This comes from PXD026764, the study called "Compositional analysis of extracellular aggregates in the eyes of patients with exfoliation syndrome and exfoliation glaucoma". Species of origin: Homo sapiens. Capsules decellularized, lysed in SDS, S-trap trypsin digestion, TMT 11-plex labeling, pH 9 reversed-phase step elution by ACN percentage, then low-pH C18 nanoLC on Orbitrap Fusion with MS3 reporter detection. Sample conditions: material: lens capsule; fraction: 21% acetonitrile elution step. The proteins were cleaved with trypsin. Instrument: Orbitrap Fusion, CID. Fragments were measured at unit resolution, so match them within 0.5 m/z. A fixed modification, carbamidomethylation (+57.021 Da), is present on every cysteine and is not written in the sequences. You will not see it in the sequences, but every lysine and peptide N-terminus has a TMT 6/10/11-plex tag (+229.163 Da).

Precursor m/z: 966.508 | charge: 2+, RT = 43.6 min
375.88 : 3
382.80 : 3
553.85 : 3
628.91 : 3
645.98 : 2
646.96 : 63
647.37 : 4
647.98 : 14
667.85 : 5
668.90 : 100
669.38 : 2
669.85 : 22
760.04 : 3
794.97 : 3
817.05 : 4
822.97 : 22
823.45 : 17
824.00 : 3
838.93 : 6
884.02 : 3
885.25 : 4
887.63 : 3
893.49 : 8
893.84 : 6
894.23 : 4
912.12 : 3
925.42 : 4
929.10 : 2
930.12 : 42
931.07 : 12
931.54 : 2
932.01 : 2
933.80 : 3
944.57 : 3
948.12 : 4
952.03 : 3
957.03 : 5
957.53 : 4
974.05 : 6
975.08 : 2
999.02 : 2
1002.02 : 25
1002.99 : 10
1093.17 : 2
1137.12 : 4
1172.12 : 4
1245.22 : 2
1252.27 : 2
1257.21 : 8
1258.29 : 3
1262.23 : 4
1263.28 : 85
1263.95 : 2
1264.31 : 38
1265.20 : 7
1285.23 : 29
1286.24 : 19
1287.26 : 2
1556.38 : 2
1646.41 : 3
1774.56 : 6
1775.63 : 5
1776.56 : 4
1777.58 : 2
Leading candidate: GPP[Oxidation]GDP[Oxidation]GYP[Oxidation]GIP[Oxidation]GTK, more likely than not
Neutral mass: 1931.001 Da
Annotated peaks:
375.88 : 3 = y1
382.80 : 3 = none
553.85 : 3 = b4
628.91 : 3 = y4-H2O
645.98 : 2 = none
646.96 : 63 = y4
647.37 : 4 = none
647.98 : 14 = none
667.85 : 5 = none
668.90 : 100 = b5
669.38 : 2 = none
669.85 : 22 = none
760.04 : 3 = y5
794.97 : 3 = none
817.05 : 4 = y6
822.97 : 22 = y14^2+
823.45 : 17 = none
824.00 : 3 = none
838.93 : 6 = b7
884.02 : 3 = none
885.25 : 4 = none
887.63 : 3 = none
893.49 : 8 = none
893.84 : 6 = none
894.23 : 4 = none
912.12 : 3 = y7-H2O
925.42 : 4 = none
929.10 : 2 = none
930.12 : 42 = y7
931.07 : 12 = y7 isotope
931.54 : 2 = none
932.01 : 2 = none
933.80 : 3 = none
944.57 : 3 = none
948.12 : 4 = none
952.03 : 3 = none
957.03 : 5 = none
957.53 : 4 = none
974.05 : 6 = a8
975.08 : 2 = none
999.02 : 2 = none
1002.02 : 25 = b8
1002.99 : 10 = b8 isotope
1093.17 : 2 = y8
1137.12 : 4 = none
1172.12 : 4 = b10
1245.22 : 2 = y10-H2O
1252.27 : 2 = none
1257.21 : 8 = a11
1258.29 : 3 = none
1262.23 : 4 = none
1263.28 : 85 = y10
1263.95 : 2 = none
1264.31 : 38 = none
1265.20 : 7 = none
1285.23 : 29 = b11
1286.24 : 19 = b11 isotope
1287.26 : 2 = none
1556.38 : 2 = b14
1646.41 : 3 = none
1774.56 : 6 = none
1775.63 : 5 = none
1776.56 : 4 = none
1777.58 : 2 = none